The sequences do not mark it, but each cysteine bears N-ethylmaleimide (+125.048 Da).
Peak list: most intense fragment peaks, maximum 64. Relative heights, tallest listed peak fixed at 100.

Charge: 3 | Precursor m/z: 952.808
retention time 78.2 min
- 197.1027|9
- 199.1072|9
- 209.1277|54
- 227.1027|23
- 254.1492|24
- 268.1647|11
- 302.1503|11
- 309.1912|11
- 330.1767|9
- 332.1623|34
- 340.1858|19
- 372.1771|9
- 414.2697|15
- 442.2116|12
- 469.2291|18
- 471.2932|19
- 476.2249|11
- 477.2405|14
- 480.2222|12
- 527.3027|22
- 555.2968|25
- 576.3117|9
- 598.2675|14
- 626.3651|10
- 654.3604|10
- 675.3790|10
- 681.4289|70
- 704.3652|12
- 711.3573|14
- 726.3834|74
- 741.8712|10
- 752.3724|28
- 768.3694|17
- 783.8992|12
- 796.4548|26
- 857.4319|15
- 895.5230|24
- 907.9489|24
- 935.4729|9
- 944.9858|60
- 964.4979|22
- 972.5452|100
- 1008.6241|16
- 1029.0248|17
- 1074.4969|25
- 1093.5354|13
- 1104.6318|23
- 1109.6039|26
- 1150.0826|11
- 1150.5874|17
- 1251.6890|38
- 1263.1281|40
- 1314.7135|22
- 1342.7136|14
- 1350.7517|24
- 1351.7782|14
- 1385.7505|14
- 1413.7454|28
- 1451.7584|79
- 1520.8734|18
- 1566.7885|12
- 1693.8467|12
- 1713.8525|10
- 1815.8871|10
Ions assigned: y5 = 477.2405; y6 +V = 576.3117; y7 +V = 675.3790; y10 +PSL = 972.5452; y11 +H = 1109.6039; y15 = 1451.7584; y15 2+ = 726.3834; y16 +D = 1566.7885; y16 2+ = 783.8992; y17 +F = 1713.8525; y17 2+ = 857.4319; y18 2+ +T = 907.9489; y19 2+ +L = 964.4979; y20 2+ +E = 1029.0248; y21 2+ +E = 1093.5354; y22 2+ +L = 1150.0826; y24 2+ +PE = 1263.1281; b3 +ALM[Oxidation] = 332.1623; y3-NH3 = 302.1503; b3-CH4SO = 268.1647; PEL internal = 340.1858; ELE internal = 372.1771; PELE internal = 469.2291; PSSAH internal = 480.2222; PELEE internal = 598.2675; PELEEL internal = 711.3573; y22 2+ iso1 = 1150.5874
Assignment: ALM[Oxidation]PELEELTFDPSSAHPSLVVSASGR
How sure: 0.99
Alternatives: none in contention
PTMs: oxidation on M3
Molecular formula: C124H198N32O43S
Intensity explained: 46%
Order not shown by the fragments: A1-M3, P4-E5, P13-A16, P18-L20, S23-R27

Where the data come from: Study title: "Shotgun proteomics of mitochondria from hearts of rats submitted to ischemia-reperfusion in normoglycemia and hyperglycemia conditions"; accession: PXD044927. Species sampled: Rattus norvegicus. The sample: material: cardiac mitochondria; treatment: ex vivo ischemia-reperfusion; medium: hyperglycemic Krebs-Henseleit buffer. Cleaved with trypsin. The peptides were measured on Q Exactive HF.